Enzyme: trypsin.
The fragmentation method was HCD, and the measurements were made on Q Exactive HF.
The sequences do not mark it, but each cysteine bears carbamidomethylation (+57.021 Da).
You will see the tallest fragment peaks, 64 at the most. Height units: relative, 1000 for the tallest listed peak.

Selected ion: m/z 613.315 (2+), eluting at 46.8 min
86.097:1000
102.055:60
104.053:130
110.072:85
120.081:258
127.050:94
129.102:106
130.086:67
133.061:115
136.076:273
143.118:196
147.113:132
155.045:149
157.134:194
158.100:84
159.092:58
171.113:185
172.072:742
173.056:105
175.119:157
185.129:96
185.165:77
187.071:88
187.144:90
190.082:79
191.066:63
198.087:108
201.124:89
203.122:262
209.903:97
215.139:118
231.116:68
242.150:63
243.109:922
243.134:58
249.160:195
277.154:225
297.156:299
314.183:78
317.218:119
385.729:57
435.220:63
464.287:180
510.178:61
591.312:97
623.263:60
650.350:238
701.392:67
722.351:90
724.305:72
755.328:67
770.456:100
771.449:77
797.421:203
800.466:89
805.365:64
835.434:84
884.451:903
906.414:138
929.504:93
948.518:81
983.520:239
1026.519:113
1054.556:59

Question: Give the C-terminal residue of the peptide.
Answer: That is lysine (K).

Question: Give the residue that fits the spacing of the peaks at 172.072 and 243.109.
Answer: Difference 71.037, in line with alanine (A) (residue mass 71.037).

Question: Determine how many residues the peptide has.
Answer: Peptide length = 12 residues.

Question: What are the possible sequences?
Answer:
1) GNAVSFGEFGLK [very strong]

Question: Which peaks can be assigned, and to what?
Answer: imm L/I = 86.097, imm E = 102.055, imm F = 120.081, y1-18 = 129.102, y1-17 = 130.086, int. AV-28 = 143.118, y1 = 147.113, b2-17 = 155.045, int. AV = 171.113, b2 = 172.072, int. GE = 187.071, b3 = 243.109, y3 = 317.218, y4 = 464.287, y6 = 650.350, y7 = 797.421, y8 = 884.451, y9 = 983.520, y10 = 1054.556
Looks chimeric with: IYILMGVSGSGK, 2+, precursor 612.84. Ions: b2 = 277.154, y5 = 435.220, y7 = 591.312, y8 = 722.351, y9 = 835.434, y10 = 948.518